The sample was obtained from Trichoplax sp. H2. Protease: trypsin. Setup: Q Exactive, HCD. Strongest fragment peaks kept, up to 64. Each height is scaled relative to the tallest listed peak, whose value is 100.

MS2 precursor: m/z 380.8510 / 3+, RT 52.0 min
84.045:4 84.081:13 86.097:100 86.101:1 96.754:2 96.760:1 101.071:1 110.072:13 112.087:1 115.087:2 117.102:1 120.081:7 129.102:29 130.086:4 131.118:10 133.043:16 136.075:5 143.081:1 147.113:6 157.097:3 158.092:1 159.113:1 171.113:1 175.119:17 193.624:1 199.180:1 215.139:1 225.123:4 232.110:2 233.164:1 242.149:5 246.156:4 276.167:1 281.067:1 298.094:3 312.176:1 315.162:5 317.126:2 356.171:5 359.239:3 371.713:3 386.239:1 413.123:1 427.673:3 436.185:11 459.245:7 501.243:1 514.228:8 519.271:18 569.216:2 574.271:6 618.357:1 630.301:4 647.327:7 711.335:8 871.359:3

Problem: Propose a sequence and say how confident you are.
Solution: IGVC[Carbamidomethyl]HDFHR
Probability: 0.99
Could also be: none

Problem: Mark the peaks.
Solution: 86.097 is immonium L/I, 129.102 is int. GV-CO, 175.119 is y1, 133.043 is immonium C(cam), 110.072 is immonium H, 436.185 is y6++, 514.228 is y8++, 711.335 is y5, 459.245 is y3, 120.081 is immonium F, 574.271 is y4, 356.171 is y5++, 871.359 is y6, 298.094 is int. C[Carbamidomethyl]H, 427.673 is y6-NH3++, 157.097 is int. GV, 317.126 is int. GVC[Carbamidomethyl], 312.176 is y2, 413.123 is int. C[Carbamidomethyl]HD, 158.092 is y1-NH3, 112.087 is immonium R-NH3, 171.113 is b2

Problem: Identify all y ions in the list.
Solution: y1, y2, y3, y4, y5, y6 and y8.